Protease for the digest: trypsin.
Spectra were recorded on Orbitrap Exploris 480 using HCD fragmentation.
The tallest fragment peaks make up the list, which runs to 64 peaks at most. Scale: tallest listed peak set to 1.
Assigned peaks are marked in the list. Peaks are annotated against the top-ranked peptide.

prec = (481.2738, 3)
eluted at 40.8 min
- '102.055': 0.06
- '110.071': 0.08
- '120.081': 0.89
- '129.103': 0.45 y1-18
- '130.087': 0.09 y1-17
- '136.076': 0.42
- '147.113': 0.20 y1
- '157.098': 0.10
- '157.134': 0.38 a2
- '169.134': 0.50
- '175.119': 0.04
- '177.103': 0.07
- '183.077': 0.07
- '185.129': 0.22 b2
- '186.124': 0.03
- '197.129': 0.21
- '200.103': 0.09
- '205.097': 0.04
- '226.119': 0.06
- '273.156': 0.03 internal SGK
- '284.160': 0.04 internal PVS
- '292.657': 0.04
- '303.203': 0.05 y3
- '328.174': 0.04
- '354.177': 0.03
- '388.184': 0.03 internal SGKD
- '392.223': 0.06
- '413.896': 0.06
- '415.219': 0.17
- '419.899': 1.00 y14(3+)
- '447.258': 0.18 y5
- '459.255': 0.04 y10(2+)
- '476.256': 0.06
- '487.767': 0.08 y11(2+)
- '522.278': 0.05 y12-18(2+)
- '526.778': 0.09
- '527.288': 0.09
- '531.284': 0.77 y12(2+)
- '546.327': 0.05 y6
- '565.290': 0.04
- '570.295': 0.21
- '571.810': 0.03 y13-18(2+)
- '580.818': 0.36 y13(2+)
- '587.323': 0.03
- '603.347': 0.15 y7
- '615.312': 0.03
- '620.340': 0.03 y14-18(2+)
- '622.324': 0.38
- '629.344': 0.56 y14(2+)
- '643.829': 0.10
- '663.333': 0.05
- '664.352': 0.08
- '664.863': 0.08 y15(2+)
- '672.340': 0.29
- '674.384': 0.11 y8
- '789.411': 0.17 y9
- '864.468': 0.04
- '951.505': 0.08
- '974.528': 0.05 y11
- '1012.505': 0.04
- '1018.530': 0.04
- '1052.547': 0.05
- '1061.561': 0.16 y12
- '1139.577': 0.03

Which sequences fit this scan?
LAPVSGKDAGVGSGVK (0.99)
Probable co-eluting peptide: VGFSTSSLHSHGVK, 3+, precursor 481.58. Ions: b2 157.098, y6 664.352, y8 864.468, y9 951.505, y10 1052.547, y11 1139.577